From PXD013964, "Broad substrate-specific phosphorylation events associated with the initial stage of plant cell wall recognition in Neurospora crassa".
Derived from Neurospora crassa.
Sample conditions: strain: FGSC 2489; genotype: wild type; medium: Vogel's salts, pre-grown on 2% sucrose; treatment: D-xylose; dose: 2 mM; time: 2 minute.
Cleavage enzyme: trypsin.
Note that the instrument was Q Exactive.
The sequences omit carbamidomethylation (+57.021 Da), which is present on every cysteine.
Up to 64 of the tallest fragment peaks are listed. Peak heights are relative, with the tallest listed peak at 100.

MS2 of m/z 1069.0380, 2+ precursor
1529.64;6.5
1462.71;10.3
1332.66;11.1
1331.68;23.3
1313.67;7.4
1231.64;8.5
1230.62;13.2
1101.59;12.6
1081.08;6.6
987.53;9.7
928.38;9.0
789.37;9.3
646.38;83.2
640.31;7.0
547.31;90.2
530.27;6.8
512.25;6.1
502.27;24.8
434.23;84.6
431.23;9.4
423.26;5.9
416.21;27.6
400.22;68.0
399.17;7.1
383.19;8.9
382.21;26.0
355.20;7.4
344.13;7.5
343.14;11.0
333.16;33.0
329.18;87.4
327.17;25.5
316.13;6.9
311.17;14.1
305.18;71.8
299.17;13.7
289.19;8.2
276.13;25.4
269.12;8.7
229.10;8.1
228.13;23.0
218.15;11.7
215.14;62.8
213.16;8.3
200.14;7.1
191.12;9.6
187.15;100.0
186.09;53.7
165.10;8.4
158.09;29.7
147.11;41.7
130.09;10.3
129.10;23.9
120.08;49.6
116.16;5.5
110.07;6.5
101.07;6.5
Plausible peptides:
1. TLNAFQMTENNNIVIESAK - 99%
Monoisotopic mass: 2136.0521 Da
Error: +4.4 ppm
Explained intensity: 84%
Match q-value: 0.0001
Protein: Fimbrin (fim, Q7RVP7)
Residues: 208-226
Protein's organism: Neurospora crassa
Neutral mass: 2136.061 Da
Order not fixed by the main ion series: T1-L2, F5-Q6, N10-I13
What each peak is: y1+ 147.11, y2+ 218.15, y3+ 305.18, y4+ 434.23, y5+ 547.31, y6+ 646.38, y10+ 1101.59, y11+ 1230.62, y12+ 1331.68, y13+ 1462.71, b2+ 215.14, b3+ 329.18, b4+ 400.22, y1-H2O+ 129.10, y1-NH3+ 130.09, y2-H2O+ 200.14, y4-H2O+ 416.21, y12-H2O+ 1313.67, b3-H2O+ 311.17, b4-H2O+ 382.21, b4-NH3+ 383.19, b7-NH3+ 789.37, a2+ 187.15, internal NA-CO 158.09, internal NA 186.09, internal IV 213.16, internal LN 228.13, internal NN 229.10, internal FQ 276.13, internal LNA 299.17, internal NAF 333.16, internal NNN 343.14, immonium Q 101.07, immonium F 120.08